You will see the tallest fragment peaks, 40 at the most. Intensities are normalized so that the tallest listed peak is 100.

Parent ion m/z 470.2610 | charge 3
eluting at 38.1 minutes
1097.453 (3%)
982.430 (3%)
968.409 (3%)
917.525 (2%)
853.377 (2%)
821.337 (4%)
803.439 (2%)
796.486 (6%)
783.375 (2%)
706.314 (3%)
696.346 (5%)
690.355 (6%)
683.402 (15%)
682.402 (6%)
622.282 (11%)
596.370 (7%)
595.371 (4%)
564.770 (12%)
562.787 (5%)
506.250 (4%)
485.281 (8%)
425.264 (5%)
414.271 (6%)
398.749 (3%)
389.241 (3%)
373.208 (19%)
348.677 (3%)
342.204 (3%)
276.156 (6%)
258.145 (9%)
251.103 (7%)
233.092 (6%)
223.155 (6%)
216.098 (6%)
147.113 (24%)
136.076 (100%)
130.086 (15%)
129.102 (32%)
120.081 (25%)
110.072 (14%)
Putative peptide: YSQIKDATILEK
Probability correct: 0.90
PTMs: none
Theoretical neutral mass: 1407.7609 Da
Precursor error: +0.2 ppm
Explained intensity: 52%
Bonds covered: 5 of 11
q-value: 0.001
Source protein: RING finger protein 17 (Rnf17, Q99MV7)
Protein's organism: Mus musculus
Neutral mass: 1407.761 Da
Order not shown by the fragments: Y1-S2, Q3-I4, K5-I9
Peak labels: 147.113 y1 | 276.156 y2 | 389.241 y3 | 917.525 y8 | 251.103 b2 | 129.102 y1-H2O | 130.086 y1-NH3 | 258.145 y2-H2O | 233.092 b2-H2O | 216.098 internal-SQ | 136.076 imm(Y)

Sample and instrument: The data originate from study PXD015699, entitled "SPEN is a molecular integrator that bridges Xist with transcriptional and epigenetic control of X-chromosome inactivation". Organism: Mus musculus. Recorded for this sample: material: nuclear extract; extract: GFP-trap immunoprecipitate. For digestion, trypsin was used. The spectra come from Q Exactive HF-X, and fragmentation was by HCD.